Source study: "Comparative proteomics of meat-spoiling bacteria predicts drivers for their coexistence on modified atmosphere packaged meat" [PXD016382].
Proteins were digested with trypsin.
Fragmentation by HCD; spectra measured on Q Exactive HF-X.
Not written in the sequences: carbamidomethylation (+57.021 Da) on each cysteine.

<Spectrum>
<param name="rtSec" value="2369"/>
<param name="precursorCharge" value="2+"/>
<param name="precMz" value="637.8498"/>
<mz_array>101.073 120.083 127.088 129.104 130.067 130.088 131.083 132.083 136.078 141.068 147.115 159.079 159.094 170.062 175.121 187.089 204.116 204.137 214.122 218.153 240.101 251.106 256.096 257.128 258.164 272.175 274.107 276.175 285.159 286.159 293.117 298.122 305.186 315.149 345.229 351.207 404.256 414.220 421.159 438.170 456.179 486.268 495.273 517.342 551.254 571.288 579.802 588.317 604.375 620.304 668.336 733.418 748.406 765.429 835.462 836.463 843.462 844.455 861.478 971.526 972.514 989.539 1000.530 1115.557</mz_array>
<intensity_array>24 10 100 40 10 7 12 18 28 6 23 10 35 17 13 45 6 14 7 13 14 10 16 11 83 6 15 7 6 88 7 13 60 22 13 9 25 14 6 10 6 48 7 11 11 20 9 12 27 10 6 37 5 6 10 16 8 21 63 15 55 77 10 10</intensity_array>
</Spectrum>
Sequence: VWQQESLVSAK
Probability: 0.99
Formula: C57H91N15O18
Calculated mass: 1273.6667 Da
Cleavages seen: 10 of 10
Residues the ladder does not order: none
Marked peaks: 147.12 [y1], 218.15 [y2], 305.19 [y3], 404.26 [y4], 517.34 [y5], 604.38 [y6], 733.42 [y7], 861.48 [y8], 989.54 [y9], 495.27 [y9++], 588.32 [y10++], 286.16 [b2], 414.22 [b3], 129.10 [y1-H2O], 130.09 [y1-NH3], 843.46 [y8-H2O], 844.46 [y8-NH3], 971.53 [y9-H2O], 972.51 [y9-NH3], 486.27 [y9-H2O++], 579.80 [y10-NH3++], 258.16 [a2], 131.08 [int(SA-CO)], 141.07 [int(SA-H2O)], 159.08 [int(SA)], 257.13 [int(QQ)], 315.15 [int(WQ)], 101.07 [immonium Q], 159.09 [immonium W]